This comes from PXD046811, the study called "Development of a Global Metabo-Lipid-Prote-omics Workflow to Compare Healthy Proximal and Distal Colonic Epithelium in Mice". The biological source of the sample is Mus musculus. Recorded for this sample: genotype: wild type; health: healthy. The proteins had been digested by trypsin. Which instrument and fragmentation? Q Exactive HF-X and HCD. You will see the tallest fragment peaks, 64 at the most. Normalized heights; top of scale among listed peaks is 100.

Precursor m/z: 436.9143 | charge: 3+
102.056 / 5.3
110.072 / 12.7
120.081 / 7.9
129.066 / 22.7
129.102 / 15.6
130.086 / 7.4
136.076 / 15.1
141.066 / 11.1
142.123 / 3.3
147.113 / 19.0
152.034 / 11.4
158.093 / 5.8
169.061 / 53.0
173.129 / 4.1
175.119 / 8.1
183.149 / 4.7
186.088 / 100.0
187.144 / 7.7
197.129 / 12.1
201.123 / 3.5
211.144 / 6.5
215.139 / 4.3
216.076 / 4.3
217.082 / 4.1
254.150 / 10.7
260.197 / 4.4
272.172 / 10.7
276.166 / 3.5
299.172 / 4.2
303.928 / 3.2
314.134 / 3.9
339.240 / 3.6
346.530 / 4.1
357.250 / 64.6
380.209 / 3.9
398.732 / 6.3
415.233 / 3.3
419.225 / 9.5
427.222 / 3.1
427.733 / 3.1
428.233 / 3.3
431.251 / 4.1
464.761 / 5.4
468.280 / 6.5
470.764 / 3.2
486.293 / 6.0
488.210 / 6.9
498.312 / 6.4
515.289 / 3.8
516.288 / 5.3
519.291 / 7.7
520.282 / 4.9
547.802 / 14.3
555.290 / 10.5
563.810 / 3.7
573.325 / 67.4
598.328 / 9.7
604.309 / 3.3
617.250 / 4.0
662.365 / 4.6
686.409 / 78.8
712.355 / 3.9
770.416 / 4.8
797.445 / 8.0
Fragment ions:
ion	m/z
y1	175.119
y2	272.172
y5	555.290
y7	770.416
y9^2+	470.764
y10^3+	346.530
y11^2+	547.802
y12^2+	598.328
b2	215.139
b11^2+	519.291
y1-17	158.093
b2-18	197.129
b3-18	254.150
a2	187.144
imm E	102.056
Candidate: LTGPGLSKGPEPR
Probability correct: 90%
Other contenders: none in contention
Modifications: none
Calculated monoisotopic mass: 1307.7197 Da
Mass error: +1.0 ppm
Bonds covered: 8 of 12
Protein match: Marginal zone B- and B1-cell-specific protein (Mzb1, Q9D8I1)
Organism: Mus musculus
Precursor neutral mass: 1307.721 Da